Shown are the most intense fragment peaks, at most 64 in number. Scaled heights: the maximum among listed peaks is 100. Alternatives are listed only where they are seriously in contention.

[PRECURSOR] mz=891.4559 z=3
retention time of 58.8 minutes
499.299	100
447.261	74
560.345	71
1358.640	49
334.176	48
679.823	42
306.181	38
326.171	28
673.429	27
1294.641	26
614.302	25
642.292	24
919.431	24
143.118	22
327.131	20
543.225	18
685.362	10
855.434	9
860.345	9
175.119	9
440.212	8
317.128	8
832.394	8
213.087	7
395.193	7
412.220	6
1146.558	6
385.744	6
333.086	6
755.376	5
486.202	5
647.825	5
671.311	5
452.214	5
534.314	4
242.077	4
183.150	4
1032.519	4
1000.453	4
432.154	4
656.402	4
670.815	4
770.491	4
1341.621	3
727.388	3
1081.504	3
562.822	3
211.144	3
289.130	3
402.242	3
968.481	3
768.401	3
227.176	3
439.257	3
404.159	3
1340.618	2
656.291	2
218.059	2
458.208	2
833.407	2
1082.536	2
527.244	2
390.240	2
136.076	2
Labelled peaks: 175.119: y(1), 402.242: y(3), 499.299: y(4), 685.362: y(6), 832.394: y(7), 919.431: y(8), 1032.519: y(9), 1146.558: y(10), 1358.640: y(12), 679.823: y(12)^2, 334.176: b(2), 447.261: b(3), 560.345: b(4), 673.429: b(5), 768.401: y(7)-64, 855.434: y(8)-64, 1294.641: y(12)-64, 1340.618: y(12)-18, 1341.621: y(12)-17, 647.825: y(12)-64^2, 670.815: y(12)-18^2, 671.311: y(12)-17^2, 143.118: a(1), 306.181: a(2), 183.150: internal-LP-28, 211.144: internal-LP, 213.087: internal-PD, 218.059: internal-C[+57.0215]G, 227.176: internal-IL, 317.128: internal-C[+57.0215]GV, 326.171: internal-PLD, 327.131: internal-PDN, 333.086: internal-DC[+57.0215]G, 390.240: internal-YIL, 432.154: internal-DC[+57.0215]GV, 439.257: internal-LPLD, 440.212: internal-PDNL, 486.202: internal-PLDC[+57.0215], 527.244: internal-PDNLS, 543.225: internal-PLDC[+57.0215]G, 642.292: internal-PLDC[+57.0215]GV, 136.076: imm. Y
Leading candidate: [+57.0215]-LYILLPLDC[+57.0215]GVPDNLSM[+15.9949]ADPNIR (prob. 0.75); else none of these (prob. 0.25)
Observed mass: 2671.346 Da

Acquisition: Sample: Homo sapiens. Digestion of the proteins employed trypsin. The instrument was Q Exactive, and the fragmentation method was HCD.